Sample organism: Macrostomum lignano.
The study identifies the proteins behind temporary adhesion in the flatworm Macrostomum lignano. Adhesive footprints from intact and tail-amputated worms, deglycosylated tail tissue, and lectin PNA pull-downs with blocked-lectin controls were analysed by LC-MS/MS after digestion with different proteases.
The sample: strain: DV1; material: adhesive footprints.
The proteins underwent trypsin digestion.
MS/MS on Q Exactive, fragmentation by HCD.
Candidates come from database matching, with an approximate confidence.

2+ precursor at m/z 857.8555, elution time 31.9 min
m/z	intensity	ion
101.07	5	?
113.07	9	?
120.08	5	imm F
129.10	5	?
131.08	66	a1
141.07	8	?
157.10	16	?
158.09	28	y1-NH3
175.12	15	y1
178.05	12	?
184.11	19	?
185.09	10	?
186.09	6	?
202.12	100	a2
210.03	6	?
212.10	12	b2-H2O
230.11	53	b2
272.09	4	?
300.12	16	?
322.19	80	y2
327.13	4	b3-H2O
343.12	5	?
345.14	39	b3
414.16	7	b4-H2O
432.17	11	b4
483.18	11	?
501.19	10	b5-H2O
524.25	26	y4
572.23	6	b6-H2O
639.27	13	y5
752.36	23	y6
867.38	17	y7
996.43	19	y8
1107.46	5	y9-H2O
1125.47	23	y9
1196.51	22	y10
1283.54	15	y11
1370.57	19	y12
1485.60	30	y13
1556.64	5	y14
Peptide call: (cam)-TADSSAEEDIDSDFR
Conf.: 0.75
Measured neutral mass: 1713.696 Da